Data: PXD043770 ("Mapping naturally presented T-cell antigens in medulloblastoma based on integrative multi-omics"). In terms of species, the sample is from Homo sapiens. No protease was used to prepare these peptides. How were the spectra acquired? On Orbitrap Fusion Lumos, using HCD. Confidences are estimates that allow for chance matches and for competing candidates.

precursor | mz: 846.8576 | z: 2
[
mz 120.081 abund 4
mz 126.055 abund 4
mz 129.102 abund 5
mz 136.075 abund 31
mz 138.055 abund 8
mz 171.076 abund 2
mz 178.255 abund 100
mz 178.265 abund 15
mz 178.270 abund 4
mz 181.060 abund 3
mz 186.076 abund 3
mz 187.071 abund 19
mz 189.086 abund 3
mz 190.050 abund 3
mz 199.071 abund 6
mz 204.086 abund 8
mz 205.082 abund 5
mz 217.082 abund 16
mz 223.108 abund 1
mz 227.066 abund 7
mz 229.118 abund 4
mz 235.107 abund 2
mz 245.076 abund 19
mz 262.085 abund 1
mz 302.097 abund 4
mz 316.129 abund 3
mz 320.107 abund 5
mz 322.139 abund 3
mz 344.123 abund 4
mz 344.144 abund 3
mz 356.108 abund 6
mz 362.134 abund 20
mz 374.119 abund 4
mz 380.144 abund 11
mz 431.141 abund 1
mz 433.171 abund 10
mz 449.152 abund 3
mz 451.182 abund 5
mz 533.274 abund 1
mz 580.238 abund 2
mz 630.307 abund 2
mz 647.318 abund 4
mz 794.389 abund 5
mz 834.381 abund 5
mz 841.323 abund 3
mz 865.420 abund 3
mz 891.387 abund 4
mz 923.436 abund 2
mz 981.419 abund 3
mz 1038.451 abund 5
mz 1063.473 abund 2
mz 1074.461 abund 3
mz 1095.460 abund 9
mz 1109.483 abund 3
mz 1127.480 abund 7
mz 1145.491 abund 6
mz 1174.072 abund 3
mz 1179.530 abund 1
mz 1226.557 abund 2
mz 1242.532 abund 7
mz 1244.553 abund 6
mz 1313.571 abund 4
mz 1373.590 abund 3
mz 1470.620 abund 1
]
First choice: ESYAFNM[+15.9949]KSAVEDEG - confident
Modifications: oxidation on M7
Elemental formula: C71H105N17O29S
Precursor error: +1.3 ppm
Matched intensity: 56%
Cleavages seen: 11 of 14
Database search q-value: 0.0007
Protein: Heat shock 70 kDa protein 1A (HSPA1A, P0DMV8)
Observed mass: 1691.701 Da
Residues whose order the peaks leave open: E1-S2, K8-S9, E14-G15
Assignments: imm(F) (120.081); imm(Y) (136.075); y2-H2O (187.071); a2 (189.086); b2-H2O (199.071); y2 (205.082); b2 (217.082); internal ED-H2O (227.066); internal VE (229.118); internal YA (235.107); internal ED (245.076); internal NM[+15.9949] (262.085); y3-H2O (302.097); y3 (320.107); internal SYA (322.139); internal VED (344.144); internal EDE-H2O (356.108); b3-H2O (362.134); internal EDE (374.119); b3 (380.144); y4-H2O (431.141); b4-H2O (433.171); y4 (449.152); b4 (451.182); b5-H2O (580.238); y8 (834.381); b7-H2O (841.323); y9 (981.419); b9 (1074.461); y10 (1095.460); b10-H2O (1127.480); b10 (1145.491); b11-H2O (1226.557); y11 (1242.532); b11 (1244.553); y12 (1313.571); b12 (1373.590); b13-H2O (1470.620)